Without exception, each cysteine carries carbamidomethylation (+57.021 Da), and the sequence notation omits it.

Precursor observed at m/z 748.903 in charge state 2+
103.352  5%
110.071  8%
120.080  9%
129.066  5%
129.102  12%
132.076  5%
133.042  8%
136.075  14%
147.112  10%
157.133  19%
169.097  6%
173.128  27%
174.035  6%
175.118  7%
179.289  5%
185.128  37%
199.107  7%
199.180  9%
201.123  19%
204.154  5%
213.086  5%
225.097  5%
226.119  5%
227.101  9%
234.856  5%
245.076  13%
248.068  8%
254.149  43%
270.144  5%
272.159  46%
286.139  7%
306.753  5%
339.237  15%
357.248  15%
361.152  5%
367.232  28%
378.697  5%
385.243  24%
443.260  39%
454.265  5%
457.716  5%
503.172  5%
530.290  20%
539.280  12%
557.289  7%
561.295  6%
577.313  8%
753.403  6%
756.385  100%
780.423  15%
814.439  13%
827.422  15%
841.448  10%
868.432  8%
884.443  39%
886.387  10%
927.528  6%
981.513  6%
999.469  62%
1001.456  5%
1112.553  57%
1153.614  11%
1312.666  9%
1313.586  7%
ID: LASIIDGAPESPQAK
Est. probability: 0.99
Formula: C65H109N17O23
Calculated mass: 1495.7882 Da
Matched intensity: 67%
Bonds covered: 10 of 14
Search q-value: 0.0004
Protein match: Failed axon connections homolog (LOC116292858, A0A6P8HM51)
Location: 257-271
Termini: one end was not made by the enzyme
Interpreted peaks: 129.066 (GA internal), 129.102 (y1-H2O), 147.112 (y1), 157.133 (a2), 169.097 (AP internal), 185.128 (b2), 199.107 (PE-CO internal), 201.123 (y2-NH3), 226.119 (PQ internal), 227.101 (PE internal), 254.149 (b3-H2O), 272.159 (b3), 286.139 (IDG internal), 357.248 (a4), 367.232 (b4-H2O), 378.697 (y7^2), 385.243 (b4), 443.260 (y4), 530.290 (y5), 756.385 (y7), 827.422 (y8), 884.443 (y9), 999.469 (y10), 1112.553 (y11), 1312.666 (y13)

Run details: Sample source (organism): Actinia fragacea. Proteome survey of the sea anemone Actinia fragacea, comparing the venomous nematocyst extract with four tissues (acrorhagi, tentacles, mesenteric filaments, column) and mucus secretion. Nematocysts were isolated from pooled tentacles of specimen batches, and tissues and mucus were dissected from three specimens, to catalogue toxins, antimicrobial peptides and other bioactive proteins. Experimental condition: extract: SDT buffer protein extract, trypsin digest. The digest was prepared with trypsin. The spectra were recorded on Q Exactive HF.